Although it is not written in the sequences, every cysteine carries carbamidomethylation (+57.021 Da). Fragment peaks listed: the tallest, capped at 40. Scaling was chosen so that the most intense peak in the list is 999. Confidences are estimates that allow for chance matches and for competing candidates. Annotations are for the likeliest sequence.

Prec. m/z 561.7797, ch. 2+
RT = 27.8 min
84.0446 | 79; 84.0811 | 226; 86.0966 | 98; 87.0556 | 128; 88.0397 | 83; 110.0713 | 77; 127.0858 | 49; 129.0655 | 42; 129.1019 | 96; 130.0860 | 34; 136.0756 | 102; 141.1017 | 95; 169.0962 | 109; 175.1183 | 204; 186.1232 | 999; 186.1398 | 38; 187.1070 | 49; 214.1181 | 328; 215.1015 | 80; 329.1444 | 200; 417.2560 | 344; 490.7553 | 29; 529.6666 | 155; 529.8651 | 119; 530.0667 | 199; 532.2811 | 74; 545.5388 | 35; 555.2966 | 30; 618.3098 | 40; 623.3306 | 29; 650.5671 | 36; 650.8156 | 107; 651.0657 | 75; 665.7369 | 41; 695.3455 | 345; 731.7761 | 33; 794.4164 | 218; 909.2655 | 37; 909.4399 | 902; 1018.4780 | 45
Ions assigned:
- 175.1183: y1
- 417.2560: y2
- 532.2811: y3
- 695.3455: y4
- 794.4164: y5
- 909.4399: y6
- 214.1181: b2
- 329.1444: b3
- 87.0556: a1
- 186.1232: a2
- 187.1070: VD-CO internal
- 215.1015: VD internal
- 88.0397: imm D
- 136.0756: imm Y
Candidate: NVDVYDK[GG]R
Chance of being right: 0.99
Mods: a diglycine remnant of ubiquitin on K7
Molecular formula: C47H75N15O17
Theoretical neutral mass: 1121.5465 Da
Cleavages seen: 6 of 7
Source protein: Eukaryotic translation initiation factor 4 gamma 2 (Eif4g2, Q62448)
Observed mass: 1121.545 Da

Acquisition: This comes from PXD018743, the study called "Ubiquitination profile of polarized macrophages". Sample: Mus musculus. Urea lysis, DTT reduction, iodoacetamide alkylation, trypsin digestion, C18 desalting, K-ε-GG antibody enrichment (PTMScan); nanoLC on 30 cm C18 column, Q Exactive Plus data-dependent top 10, positive mode. Experimental condition: material: macrophages; treatment: vehicle (PBS); extract: K-ε-GG ubiquitin remnant peptide enrichment. Protease for the digest: trypsin. The experiment used HCD for fragmentation.